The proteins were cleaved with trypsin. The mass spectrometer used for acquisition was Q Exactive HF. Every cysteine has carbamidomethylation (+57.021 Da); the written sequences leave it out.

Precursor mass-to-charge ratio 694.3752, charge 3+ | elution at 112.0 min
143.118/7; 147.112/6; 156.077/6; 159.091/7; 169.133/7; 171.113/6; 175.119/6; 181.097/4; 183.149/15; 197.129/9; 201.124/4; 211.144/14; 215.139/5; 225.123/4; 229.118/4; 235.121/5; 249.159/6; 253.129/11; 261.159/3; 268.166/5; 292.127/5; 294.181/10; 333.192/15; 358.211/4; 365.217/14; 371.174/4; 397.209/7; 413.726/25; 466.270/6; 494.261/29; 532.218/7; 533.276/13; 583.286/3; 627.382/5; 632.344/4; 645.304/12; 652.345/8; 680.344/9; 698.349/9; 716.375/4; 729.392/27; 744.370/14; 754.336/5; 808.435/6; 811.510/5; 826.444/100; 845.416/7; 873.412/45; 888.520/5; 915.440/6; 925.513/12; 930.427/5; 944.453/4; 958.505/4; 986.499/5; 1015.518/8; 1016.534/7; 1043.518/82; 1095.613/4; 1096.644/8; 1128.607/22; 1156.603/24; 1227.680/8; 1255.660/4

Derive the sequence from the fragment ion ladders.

The precursor at m/z 694.3752, charge 3+, has a neutral mass of 2080.104 Da.

From the C-terminus, the y series, with water plus one proton (19.018) as its origin:
y1 147.112: +128.094 = K
y2 333.192: +186.080 = W
y4 533.276: +200.084 = tentatively A + E, order unknown
y5 632.344: +99.068 = V
y6 729.392: +97.048 = P
y7 826.444: +97.052 = P
y8 925.513: +99.069 = V
y10 1095.613: +170.100 = tentatively A + V, or G + L/I, order unknown
Going from the last y ion to the whole peptide (MH+): 985.50 = a gap, left open

b ladder, read from the N-terminal end, beginning with a proton (1.007):
b 532.218: +531.211 = a gap, left open
b 645.304: +113.086 = L/I
b 744.370: +99.066 = V
b 873.412: +129.042 = E
b 986.499: +113.087 = L/I
b 1043.518: +57.019 = G
b 1156.603: +113.085 = L/I
b 1255.660: +99.057 = V

What the steps support is [gap 531.211]LVELGLVPPV[gap 200.084]WK; they leave the rest open. I and L are not distinguished.

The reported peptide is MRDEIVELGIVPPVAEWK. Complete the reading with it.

531.211: MRDE, 531.211 by calculation
200.084: AE, 200.080 by calculation
The peptide's calculated mass is 2080.103 Da.

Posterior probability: 0.99
Identified fragments: {"826.44": "y7", "1043.52": "b9", "873.41": "b7", "494.26": "internal PPVAE", "729.39": "y6", "413.73": "y7++", "1156.60": "b10", "1128.61": "a10", "333.19": "y2", "744.37": "b6", "365.22": "internal PPVA", "533.28": "y4", "925.51": "y8", "645.30": "b5", "294.18": "internal VPP", "680.34": "internal PPVAEW", "197.13": "internal VP", "1227.68": "a11", "1015.52": "a9", "397.21": "internal PVAE", "532.22": "b4", "845.42": "a7", "159.09": "imm. W", "143.12": "internal LG-CO", "169.13": "internal VP-CO", "808.44": "y7-H2O", "147.11": "y1", "171.11": "internal LG", "268.17": "internal PVA", "986.50": "b8", "958.51": "a8", "716.38": "a6", "632.34": "y5", "229.12": "internal VE", "1095.61": "y10", "1255.66": "b11", "201.12": "internal VE-CO", "583.29": "internal PVAEW"}